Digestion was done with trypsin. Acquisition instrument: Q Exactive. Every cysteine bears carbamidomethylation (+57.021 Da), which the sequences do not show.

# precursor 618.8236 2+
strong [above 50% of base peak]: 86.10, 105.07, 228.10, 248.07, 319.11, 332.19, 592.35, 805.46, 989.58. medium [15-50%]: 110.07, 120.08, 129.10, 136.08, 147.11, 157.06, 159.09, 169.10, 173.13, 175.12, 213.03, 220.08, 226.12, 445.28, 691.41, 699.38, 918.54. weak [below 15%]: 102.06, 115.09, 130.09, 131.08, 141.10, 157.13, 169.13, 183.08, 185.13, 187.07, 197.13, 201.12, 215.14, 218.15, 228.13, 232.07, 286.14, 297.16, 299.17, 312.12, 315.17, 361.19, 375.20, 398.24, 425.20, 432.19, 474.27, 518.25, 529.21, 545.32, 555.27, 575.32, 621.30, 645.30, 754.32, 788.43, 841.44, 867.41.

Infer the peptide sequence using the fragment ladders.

The precursor sits at m/z 618.8236 with charge 2+, so the neutral mass is 1235.633 Da.

Start at 19.018 (water plus a proton) and follow the y series from the C-terminus:
y1 147.11: +128.09 = K
y2 218.15: +71.04 = A
y3 332.19: +114.04 = N
y4 445.28: +113.09 = L/I
y5 592.35: +147.07 = F
y6 691.41: +99.06 = V
y7 805.46: +114.05 = N
y8 918.54: +113.08 = L/I
y9 989.58: +71.04 = A
From the last y ion up to MH+: 247.06 = a mass that would fit C(+57.02) + S

The b-ion series, read from the N-terminus, with a start of 1.007 (one proton):
b2 248.07: +247.06 = a mass that would fit C(+57.02) + S
b3 319.11: +71.04 = A
b4 432.19: +113.08 = L/I
b6 645.30: +213.11 = a mass that would fit G + R, or N + V

That gives [247.06]ALNVFLNAK; these steps do not settle the rest. L stands for leucine or isoleucine, which have the same mass.

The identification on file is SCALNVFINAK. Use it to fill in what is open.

247.06 Da is SC(cam), whose residues add up to 247.063.
Peptide mass: 1235.633 Da (calculated).

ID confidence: 99%
Annotated peaks: 86.10 Imm-L/I | 120.08 Imm-F | 129.10 y1-H2O | 130.09 y1-NH3 | 147.11 y1 | 157.13 internal AL-CO | 185.13 internal AL | 201.12 y2-NH3 | 218.15 y2 | 220.08 a2 | 232.07 internal CA | 248.07 b2 | 299.17 internal ALN | 315.17 y3-NH3 | 319.11 b3 | 332.19 y3 | 361.19 internal NVF | 375.20 internal FIN | 398.24 internal ALNV | 432.19 b4 | 445.28 y4 | 474.27 internal LNVF | 529.21 b5-NH3 | 592.35 y5 | 645.30 b6 | 691.41 y6 | 788.43 y7-NH3 | 805.46 y7 | 918.54 y8 | 989.58 y9